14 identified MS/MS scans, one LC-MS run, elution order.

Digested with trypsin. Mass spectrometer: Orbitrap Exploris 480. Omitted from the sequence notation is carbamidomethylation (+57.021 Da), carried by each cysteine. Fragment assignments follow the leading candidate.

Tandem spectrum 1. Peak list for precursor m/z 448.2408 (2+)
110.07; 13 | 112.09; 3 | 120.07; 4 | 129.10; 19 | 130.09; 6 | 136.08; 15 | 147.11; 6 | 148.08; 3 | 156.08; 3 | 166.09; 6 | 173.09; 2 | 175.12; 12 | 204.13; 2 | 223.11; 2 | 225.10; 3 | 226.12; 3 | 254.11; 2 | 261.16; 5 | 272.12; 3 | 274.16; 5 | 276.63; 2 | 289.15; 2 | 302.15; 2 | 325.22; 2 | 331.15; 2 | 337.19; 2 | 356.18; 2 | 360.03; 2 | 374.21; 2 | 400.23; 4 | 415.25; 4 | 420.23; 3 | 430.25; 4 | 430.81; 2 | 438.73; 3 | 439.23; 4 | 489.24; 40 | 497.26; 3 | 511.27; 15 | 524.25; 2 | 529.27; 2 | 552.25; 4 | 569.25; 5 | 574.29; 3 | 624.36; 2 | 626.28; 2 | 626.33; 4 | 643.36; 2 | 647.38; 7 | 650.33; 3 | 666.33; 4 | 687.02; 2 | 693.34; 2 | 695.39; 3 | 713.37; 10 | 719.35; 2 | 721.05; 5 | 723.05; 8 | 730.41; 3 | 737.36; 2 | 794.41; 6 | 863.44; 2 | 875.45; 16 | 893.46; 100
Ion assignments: {"511.27": "y5", "110.07": "immonium H", "175.12": "y1", "439.23": "parent-H2O++", "650.33": "b7", "695.39": "y7", "272.12": "b3", "112.09": "immonium R-NH3", "374.21": "y4", "624.36": "y6", "173.09": "a2", "254.11": "b3-H2O"}
Proposed sequence: EAAIHAGAR 0.85; other 0.15

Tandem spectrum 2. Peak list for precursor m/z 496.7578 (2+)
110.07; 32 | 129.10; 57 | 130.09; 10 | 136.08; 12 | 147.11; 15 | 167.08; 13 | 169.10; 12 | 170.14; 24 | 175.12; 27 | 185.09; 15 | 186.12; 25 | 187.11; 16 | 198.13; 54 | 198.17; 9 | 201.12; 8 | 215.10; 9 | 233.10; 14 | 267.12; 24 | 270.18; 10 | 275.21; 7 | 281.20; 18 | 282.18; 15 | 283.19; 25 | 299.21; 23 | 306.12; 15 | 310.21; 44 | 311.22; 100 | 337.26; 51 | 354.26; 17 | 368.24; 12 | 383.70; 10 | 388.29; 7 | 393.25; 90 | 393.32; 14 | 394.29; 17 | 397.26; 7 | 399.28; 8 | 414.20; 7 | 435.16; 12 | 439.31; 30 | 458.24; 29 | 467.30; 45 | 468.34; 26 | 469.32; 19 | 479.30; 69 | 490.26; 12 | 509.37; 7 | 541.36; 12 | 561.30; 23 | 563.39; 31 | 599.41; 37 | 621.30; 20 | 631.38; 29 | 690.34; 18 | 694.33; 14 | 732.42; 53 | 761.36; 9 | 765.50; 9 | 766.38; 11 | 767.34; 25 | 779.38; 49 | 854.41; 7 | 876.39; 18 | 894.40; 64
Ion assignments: {"129.10": "y1-H2O", "732.42": "y7", "631.38": "y6", "147.11": "y1", "233.10": "a2", "130.09": "y1-NH3", "275.21": "y2", "388.29": "y3"}
Proposed sequence: EMTGADLKK 0.85; other 0.15

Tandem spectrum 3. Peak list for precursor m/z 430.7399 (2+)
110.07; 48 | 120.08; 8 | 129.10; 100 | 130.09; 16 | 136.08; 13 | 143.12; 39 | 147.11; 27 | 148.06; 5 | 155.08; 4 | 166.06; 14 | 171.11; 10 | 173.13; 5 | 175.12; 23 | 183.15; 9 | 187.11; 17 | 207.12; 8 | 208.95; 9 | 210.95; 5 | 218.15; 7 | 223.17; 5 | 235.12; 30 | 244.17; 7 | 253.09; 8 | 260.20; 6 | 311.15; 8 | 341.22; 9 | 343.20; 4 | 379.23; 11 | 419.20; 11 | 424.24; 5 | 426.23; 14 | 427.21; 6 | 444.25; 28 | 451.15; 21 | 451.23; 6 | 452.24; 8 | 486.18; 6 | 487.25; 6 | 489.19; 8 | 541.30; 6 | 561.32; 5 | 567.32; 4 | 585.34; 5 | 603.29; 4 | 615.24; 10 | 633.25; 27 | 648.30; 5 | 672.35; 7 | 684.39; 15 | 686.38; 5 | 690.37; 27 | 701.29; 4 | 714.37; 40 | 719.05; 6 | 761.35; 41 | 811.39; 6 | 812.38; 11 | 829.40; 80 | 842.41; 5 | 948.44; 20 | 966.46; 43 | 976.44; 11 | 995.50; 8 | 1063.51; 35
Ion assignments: {"129.10": "y1-H2O", "714.37": "b7", "143.12": "a2", "690.37": "y6", "147.11": "y1", "130.09": "y1-NH3", "171.11": "b2", "218.15": "y2", "672.35": "y6-H2O", "561.32": "y5"}
Proposed sequence: AVEETLAK 0.95

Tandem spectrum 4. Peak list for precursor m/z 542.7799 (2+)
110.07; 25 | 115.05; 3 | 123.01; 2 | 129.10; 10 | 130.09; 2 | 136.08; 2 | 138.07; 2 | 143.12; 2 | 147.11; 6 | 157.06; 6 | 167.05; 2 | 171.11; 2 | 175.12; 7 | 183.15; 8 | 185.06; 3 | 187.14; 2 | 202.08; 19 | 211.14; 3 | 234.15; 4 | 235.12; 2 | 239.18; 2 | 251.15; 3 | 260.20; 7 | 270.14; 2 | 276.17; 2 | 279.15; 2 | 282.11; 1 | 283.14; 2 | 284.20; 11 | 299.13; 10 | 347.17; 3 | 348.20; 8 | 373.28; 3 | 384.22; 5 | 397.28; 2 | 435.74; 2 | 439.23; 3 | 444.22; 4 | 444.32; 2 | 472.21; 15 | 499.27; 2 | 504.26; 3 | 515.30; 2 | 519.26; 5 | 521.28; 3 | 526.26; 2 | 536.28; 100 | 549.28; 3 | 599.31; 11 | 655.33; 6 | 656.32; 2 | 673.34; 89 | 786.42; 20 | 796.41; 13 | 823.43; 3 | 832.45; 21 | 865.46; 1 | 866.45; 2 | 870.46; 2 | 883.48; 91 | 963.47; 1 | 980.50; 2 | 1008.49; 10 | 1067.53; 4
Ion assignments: {"536.28": "y4", "883.48": "y7", "673.34": "y5", "110.07": "immonium H", "786.42": "y6", "202.08": "b2", "299.13": "b3", "348.20": "internal PLH", "183.15": "internal PL-CO", "175.12": "y1", "655.33": "y5-H2O", "519.26": "y4-NH3", "185.06": "b2-NH3", "521.28": "a5", "211.14": "internal PL", "549.28": "b5", "251.15": "internal LH", "439.23": "y3", "656.32": "y5-NH3", "866.45": "y7-NH3", "499.27": "y8++", "136.08": "immonium Y", "235.12": "internal HP", "276.17": "y2", "980.50": "y8-NH3", "865.46": "y7-H2O", "282.11": "b3-NH3"}
Proposed sequence: SNPLHPYTR 0.99

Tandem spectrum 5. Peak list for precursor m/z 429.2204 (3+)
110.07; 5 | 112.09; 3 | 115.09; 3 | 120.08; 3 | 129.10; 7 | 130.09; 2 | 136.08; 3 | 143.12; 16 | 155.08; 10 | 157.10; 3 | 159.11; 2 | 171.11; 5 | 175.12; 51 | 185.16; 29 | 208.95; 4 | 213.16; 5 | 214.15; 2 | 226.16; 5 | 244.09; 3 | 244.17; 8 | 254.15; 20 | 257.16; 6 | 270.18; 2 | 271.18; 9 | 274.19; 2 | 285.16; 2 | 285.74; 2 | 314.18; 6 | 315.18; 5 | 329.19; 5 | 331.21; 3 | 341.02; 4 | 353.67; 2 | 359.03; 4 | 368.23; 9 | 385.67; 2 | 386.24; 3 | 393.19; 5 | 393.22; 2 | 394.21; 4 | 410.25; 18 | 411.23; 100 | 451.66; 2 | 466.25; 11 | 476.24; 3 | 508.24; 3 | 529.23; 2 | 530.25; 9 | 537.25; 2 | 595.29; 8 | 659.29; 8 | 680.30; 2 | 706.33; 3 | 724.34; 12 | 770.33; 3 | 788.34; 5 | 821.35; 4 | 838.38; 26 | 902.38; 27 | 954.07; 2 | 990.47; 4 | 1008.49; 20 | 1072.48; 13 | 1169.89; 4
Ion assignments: {"175.12": "y1", "185.16": "a2", "902.38": "y7", "838.38": "y7-CH4SO", "1008.49": "y9-CH4SO", "1072.48": "y9", "724.34": "y6-CH4SO", "466.25": "y4-CH4SO", "530.25": "y4", "595.29": "y5-CH4SO", "659.29": "y5", "110.07": "immonium H", "788.34": "y6", "393.19": "y3", "213.16": "b2", "329.19": "y3-CH4SO", "476.24": "y8-CH4SO++", "112.09": "immonium R-NH3", "770.33": "y6-H2O", "508.24": "y8++", "285.16": "internal GLN", "270.18": "b3", "385.67": "y6-H2O++"}
Proposed sequence: LVGLNEEHAM(+15.99)R at M+1 0.99

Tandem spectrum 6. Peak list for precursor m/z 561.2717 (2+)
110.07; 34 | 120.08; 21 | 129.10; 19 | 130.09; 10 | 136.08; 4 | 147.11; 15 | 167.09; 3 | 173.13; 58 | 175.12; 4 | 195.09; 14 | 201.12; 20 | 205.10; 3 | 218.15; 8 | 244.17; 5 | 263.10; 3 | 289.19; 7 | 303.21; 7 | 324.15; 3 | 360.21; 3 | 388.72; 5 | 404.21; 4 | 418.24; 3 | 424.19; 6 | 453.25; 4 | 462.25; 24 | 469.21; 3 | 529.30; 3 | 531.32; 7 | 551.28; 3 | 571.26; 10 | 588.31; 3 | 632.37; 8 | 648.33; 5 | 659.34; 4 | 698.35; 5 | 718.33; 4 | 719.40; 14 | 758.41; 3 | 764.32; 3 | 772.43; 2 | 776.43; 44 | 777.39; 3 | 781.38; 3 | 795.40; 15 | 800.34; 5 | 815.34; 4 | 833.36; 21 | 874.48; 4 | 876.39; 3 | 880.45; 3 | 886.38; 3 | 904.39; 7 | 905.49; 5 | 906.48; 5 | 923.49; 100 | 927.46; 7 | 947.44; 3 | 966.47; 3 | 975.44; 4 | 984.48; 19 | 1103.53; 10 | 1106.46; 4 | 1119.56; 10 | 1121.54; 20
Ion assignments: {"110.07": "immonium H", "120.08": "immonium F", "833.36": "b7", "1121.54": "parent", "201.12": "y2-NH3", "984.48": "y9", "129.10": "y1-H2O", "147.11": "y1", "195.09": "b2", "571.26": "b5", "130.09": "y1-NH3", "218.15": "y2", "289.19": "y3", "904.39": "b8", "927.46": "y8", "424.19": "b4", "698.35": "y6", "815.34": "b7-H2O", "975.44": "b9", "404.21": "y4", "718.33": "b6", "551.28": "y5", "947.44": "a9", "966.47": "y9-H2O", "167.09": "a2", "886.38": "b8-H2O"}
Proposed sequence: HGTQFFDAAK 0.99

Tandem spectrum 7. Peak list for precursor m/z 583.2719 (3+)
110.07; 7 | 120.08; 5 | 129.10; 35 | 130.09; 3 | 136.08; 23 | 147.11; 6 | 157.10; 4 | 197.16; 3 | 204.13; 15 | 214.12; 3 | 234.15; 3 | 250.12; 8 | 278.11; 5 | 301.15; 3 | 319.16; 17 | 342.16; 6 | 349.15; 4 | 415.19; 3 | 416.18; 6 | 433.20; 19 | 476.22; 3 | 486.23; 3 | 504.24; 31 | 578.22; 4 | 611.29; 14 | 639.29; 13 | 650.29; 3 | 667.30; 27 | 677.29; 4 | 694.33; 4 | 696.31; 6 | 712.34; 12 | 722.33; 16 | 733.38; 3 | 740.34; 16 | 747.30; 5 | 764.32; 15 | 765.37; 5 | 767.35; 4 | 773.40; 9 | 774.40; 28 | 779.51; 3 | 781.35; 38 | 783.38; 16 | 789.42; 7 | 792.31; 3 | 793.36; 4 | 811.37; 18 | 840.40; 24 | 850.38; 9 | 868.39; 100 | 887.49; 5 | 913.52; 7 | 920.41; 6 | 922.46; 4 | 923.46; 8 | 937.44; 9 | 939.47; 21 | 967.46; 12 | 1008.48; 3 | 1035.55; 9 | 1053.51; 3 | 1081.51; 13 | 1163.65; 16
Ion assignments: {"868.39": "b8", "781.35": "y7", "129.10": "y1-H2O", "504.24": "y5", "667.30": "y6", "840.40": "a8", "136.08": "immonium Y", "939.47": "a9", "433.20": "y4", "811.37": "b7", "319.16": "y3", "783.38": "a7", "722.33": "b6-H2O", "740.34": "b6", "764.32": "y7-NH3", "204.13": "y2", "611.29": "a5", "639.29": "b5", "1081.51": "b10", "712.34": "a6", "967.46": "b9", "937.44": "y9", "850.38": "b8-H2O", "250.12": "internal NY-CO", "416.18": "y4-NH3", "147.11": "y1", "920.41": "y9-NH3", "120.08": "immonium F", "278.11": "internal NY", "793.36": "b7-H2O", "349.15": "internal NYA", "157.10": "internal GV", "415.19": "y4-H2O", "214.12": "internal VN", "130.09": "y1-NH3", "1053.51": "a10", "476.22": "b4", "301.15": "y3-H2O", "1008.48": "y10"}
Proposed sequence: FRDGYTAGVNYANN(+0.98)GK 0.98

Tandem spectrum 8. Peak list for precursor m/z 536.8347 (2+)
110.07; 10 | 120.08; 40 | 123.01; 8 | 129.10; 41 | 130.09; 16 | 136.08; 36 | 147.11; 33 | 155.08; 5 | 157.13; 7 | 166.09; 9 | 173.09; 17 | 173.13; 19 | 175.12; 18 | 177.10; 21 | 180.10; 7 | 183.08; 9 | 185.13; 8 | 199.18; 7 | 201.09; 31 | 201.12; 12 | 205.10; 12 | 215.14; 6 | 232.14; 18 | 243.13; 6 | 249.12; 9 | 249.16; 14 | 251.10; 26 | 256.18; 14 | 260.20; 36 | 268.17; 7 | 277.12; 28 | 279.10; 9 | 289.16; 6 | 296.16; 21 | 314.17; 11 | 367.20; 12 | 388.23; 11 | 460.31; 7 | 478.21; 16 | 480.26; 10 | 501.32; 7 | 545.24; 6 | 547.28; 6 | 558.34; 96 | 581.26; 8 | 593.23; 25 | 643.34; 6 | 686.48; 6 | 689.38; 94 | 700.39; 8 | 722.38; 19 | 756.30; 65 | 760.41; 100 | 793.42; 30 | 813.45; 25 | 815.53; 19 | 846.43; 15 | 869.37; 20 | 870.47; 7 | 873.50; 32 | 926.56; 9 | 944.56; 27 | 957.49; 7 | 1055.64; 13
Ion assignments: {"129.10": "y1-H2O", "260.20": "y2", "147.11": "y1", "944.56": "y8", "815.53": "y7", "130.09": "y1-NH3", "926.56": "b8", "700.39": "b6", "460.31": "y4", "686.48": "y6"}
Proposed sequence: KEELISLIK 0.90

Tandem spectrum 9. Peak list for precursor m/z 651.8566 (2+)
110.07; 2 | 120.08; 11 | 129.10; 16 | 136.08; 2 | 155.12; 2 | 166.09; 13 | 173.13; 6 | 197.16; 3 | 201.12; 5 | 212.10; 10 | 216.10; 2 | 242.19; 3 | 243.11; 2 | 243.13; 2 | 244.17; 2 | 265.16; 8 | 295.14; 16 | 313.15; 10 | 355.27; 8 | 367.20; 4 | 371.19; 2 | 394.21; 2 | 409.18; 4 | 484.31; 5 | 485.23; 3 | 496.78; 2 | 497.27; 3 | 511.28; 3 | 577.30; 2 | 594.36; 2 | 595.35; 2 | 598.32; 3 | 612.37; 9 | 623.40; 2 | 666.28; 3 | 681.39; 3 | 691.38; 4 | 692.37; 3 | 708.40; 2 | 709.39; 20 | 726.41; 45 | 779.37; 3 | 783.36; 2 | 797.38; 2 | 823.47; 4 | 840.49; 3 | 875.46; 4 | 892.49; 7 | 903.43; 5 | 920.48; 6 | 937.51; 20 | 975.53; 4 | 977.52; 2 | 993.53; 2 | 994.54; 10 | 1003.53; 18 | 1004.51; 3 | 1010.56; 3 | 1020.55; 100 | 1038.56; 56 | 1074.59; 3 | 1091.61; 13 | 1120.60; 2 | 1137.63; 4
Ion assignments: {"1020.55": "b9-H2O", "1038.56": "b9", "726.41": "b6", "709.39": "b6-NH3", "937.51": "b8", "295.14": "internal PNT-H2O", "166.09": "y1", "120.08": "immonium F", "212.10": "internal NP", "313.15": "internal PNT", "612.37": "b5", "355.27": "b3", "265.16": "y2", "920.48": "b8-NH3", "173.13": "internal TV-CO", "201.12": "internal TV", "484.31": "b4", "1137.63": "b10", "823.47": "b7", "1010.56": "a9", "485.23": "internal LEQN", "242.19": "b2", "243.11": "internal QN", "708.40": "b6-H2O", "595.35": "b5-NH3", "577.30": "y5", "216.10": "internal NT", "243.13": "internal LE", "371.19": "internal LEQ", "594.36": "b5-H2O", "1120.60": "b10-NH3"}
Proposed sequence: KLLEQNPNTVF 0.99

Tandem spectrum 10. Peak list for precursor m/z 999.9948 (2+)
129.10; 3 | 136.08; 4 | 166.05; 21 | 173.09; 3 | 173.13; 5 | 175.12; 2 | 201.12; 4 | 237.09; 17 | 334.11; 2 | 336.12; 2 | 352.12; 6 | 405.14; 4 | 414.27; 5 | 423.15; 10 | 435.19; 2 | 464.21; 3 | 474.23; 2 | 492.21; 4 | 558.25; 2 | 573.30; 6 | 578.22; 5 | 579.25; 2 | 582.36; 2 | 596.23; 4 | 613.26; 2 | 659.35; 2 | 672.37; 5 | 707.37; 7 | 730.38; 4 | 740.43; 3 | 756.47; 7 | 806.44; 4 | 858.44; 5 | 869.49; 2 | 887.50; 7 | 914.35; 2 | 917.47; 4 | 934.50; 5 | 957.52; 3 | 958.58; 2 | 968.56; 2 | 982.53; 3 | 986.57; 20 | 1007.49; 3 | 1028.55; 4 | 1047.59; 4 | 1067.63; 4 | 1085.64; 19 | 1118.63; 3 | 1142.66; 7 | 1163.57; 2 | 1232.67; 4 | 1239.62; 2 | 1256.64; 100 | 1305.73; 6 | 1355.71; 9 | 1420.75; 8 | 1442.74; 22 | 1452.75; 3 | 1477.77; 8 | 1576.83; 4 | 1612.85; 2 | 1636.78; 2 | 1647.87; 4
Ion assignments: {"707.37": "y6", "934.50": "y8", "173.13": "a2", "917.47": "y8-NH3", "1047.59": "y9", "806.44": "y7", "1232.67": "y11", "136.08": "immonium Y", "201.12": "b2", "129.10": "y1-H2O", "1118.63": "y10", "1452.75": "y13"}
Proposed sequence: TVETDGYNAIQVGFQDIK at M+1 0.90

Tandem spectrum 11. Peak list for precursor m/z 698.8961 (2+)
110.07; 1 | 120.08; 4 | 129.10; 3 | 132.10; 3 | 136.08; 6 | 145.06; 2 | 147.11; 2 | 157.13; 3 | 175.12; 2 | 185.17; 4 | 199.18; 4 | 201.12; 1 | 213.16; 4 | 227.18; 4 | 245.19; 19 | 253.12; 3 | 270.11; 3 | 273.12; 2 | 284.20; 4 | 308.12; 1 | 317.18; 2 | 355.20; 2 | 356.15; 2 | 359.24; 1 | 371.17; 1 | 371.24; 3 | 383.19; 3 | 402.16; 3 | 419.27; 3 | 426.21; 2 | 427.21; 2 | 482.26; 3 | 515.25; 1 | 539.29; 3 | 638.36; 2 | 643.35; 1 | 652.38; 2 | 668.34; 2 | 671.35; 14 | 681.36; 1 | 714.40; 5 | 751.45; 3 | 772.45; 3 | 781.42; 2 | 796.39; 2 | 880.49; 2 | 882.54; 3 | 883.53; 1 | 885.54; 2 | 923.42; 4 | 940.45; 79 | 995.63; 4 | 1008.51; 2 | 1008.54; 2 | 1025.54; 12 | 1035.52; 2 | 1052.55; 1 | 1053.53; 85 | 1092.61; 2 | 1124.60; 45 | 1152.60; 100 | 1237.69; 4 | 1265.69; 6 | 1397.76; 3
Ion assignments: {"1152.60": "b11", "1053.53": "b10", "940.45": "b9", "1124.60": "a11", "245.19": "y2", "671.35": "b6", "1025.54": "a10", "1265.69": "b12", "1237.69": "a12", "227.18": "y2-H2O", "995.63": "y9", "185.17": "internal IV-CO", "213.16": "internal IV", "923.42": "b9-NH3", "882.54": "y8", "270.11": "internal PGD", "402.16": "b4", "383.19": "internal PGDI", "132.10": "y1", "482.26": "internal PGDIV", "273.12": "b3", "426.21": "internal RPGD", "1035.52": "b10-H2O", "145.06": "b2", "643.35": "a6", "515.25": "b5"}
Proposed sequence: SGQEIRPGDIVLL 0.99

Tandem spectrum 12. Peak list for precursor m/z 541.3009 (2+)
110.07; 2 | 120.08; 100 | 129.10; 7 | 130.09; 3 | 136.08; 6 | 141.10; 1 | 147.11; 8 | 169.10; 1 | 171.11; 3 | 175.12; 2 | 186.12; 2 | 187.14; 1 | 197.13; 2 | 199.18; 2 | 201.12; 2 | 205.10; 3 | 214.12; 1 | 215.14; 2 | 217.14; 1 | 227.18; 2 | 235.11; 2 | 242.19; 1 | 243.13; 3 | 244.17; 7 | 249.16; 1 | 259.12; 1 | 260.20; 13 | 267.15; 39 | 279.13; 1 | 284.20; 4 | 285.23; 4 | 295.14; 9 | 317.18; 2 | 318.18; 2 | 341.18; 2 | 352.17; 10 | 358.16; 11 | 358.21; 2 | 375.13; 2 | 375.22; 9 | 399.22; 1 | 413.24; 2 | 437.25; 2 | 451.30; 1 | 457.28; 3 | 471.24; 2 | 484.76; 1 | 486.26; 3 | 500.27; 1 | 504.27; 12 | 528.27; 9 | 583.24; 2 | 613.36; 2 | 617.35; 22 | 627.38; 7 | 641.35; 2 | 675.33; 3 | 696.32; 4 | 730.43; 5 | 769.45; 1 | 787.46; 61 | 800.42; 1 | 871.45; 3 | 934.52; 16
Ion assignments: {"120.08": "immonium F", "787.46": "y7", "267.15": "a2", "617.35": "y5", "934.52": "y8", "260.20": "y2", "504.27": "y4", "358.16": "internal IED", "352.17": "b3", "375.22": "y3", "295.14": "b2", "147.11": "y1", "129.10": "y1-H2O", "730.43": "y6", "284.20": "internal GII", "243.13": "internal IE", "486.26": "y4-H2O", "171.11": "internal GI", "130.09": "y1-NH3", "205.10": "internal FG", "471.24": "internal IIED", "215.14": "internal IE-CO", "318.18": "internal FGI", "413.24": "internal GIIE", "199.18": "internal II-CO", "227.18": "internal II", "769.45": "y7-H2O", "242.19": "y2-H2O"}
Proposed sequence: FFGIIEDLK 0.99

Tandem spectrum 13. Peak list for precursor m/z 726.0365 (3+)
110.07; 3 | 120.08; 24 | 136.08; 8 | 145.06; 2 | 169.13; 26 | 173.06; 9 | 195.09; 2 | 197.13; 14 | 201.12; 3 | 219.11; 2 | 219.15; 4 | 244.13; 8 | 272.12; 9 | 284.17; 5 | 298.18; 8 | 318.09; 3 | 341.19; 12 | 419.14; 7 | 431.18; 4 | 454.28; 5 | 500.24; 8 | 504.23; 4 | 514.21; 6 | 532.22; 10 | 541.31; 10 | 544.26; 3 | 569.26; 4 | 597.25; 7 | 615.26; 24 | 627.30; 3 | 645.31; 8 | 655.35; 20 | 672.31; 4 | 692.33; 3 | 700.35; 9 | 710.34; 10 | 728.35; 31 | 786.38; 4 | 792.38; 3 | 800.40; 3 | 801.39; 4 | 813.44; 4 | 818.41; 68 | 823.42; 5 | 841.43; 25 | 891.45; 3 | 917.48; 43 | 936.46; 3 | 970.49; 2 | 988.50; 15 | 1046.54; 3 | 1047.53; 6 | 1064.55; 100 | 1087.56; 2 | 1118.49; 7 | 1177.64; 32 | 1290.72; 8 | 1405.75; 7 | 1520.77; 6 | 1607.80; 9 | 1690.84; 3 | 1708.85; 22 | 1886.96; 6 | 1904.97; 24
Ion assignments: {"1064.55": "y9", "818.41": "y7", "917.48": "y8", "1177.64": "y10", "169.13": "internal VP-CO", "120.08": "immonium F", "1904.97": "y17", "615.26": "internal PVTSDD", "1708.85": "y15", "655.35": "y6", "197.13": "internal VP", "341.19": "y3", "541.31": "y5", "173.06": "b2", "272.12": "b3", "1607.80": "y14", "244.13": "a3", "298.18": "internal PVT", "500.24": "internal PVTSD", "1290.72": "y11", "136.08": "immonium Y", "1405.75": "y12", "419.14": "internal TSDD", "1047.53": "y9-NH3", "1520.77": "y13", "1886.96": "y17-H2O", "284.17": "y2", "454.28": "y4", "431.18": "internal SDDL", "801.39": "y7-NH3", "1046.54": "y9-H2O", "800.40": "y7-H2O", "1690.84": "y15-H2O", "318.09": "internal SDD", "201.12": "internal VT", "110.07": "immonium H", "145.06": "a2", "195.09": "internal GH"}
Proposed sequence: DGVPVTSDDLIFVYNSIGHK 0.99

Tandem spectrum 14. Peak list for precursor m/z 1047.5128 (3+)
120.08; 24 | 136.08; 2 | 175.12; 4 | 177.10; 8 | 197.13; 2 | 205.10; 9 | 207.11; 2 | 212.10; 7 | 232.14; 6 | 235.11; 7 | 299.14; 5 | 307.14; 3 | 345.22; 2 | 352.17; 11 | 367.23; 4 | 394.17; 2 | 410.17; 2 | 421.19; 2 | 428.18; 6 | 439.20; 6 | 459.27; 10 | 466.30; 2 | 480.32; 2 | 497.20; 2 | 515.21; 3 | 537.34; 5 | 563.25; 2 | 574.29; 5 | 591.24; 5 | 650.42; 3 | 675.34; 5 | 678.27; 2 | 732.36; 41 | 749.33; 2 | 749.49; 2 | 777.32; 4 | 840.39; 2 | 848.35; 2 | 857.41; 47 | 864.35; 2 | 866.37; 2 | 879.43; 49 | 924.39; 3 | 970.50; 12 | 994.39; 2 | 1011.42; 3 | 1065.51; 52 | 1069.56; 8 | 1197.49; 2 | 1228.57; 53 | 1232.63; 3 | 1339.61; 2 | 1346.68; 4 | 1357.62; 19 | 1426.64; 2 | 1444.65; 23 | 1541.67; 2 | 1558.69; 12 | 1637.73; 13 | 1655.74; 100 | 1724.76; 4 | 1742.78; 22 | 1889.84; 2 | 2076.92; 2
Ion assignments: {"857.41": "y8", "970.50": "y9", "1069.56": "y10", "537.34": "b6", "1346.68": "y12", "175.12": "y1", "367.23": "b4", "1232.63": "y11", "650.42": "b7", "136.08": "immonium Y", "749.49": "b8", "466.30": "b5", "840.39": "y8-NH3"}
Proposed sequence: GIPVVAIVDTNCDPDEVNYVIPGNDDAIR 0.90